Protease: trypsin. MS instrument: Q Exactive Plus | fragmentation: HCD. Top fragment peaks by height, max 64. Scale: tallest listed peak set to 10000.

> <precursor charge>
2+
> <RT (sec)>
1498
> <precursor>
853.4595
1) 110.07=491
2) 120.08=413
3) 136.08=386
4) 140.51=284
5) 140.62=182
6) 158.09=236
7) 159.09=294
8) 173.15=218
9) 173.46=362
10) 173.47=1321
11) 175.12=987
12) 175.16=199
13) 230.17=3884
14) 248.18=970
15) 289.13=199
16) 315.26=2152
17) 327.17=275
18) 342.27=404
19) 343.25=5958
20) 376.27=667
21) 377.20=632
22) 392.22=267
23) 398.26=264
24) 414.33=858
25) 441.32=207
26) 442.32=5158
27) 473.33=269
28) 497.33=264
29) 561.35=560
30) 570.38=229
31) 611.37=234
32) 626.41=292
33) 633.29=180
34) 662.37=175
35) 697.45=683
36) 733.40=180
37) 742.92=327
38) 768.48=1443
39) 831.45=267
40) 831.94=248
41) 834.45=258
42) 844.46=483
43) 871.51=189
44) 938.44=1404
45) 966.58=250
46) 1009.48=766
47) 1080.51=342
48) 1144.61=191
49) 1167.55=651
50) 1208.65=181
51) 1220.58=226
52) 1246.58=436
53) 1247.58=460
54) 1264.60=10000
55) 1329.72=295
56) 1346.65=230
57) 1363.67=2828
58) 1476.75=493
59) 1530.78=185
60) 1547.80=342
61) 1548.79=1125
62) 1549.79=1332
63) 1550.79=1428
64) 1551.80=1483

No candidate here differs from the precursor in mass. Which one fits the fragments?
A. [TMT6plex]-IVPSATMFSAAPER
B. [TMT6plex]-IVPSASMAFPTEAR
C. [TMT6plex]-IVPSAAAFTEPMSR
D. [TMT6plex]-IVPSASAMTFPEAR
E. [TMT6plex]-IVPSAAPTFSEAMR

Answer: E
Matched b and y fragment ions: 10 for A, 10 for B, 12 for C, 10 for D and 15 for E.

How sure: 99%
Assigned peaks: 175.12 y1, 377.20 y3, 938.44 y8, 1009.48 y9, 1080.51 y10, 1167.55 y11, 1264.60 y12, 1363.67 y13, 343.25 b1, 442.32 b2, 626.41 b4, 697.45 b5, 768.48 b6, 966.58 b8, 1329.72 b11, 158.09 y1-17, 289.13 y2-17, 1246.58 y12-18, 1247.58 y12-17, 1346.65 y13-17, 315.26 a1, 414.33 a2, 844.46 prec-18^2, 327.17 int. PSAA, 633.29 int. PTFSEA, 120.08 imm. F, 230.17 tag ion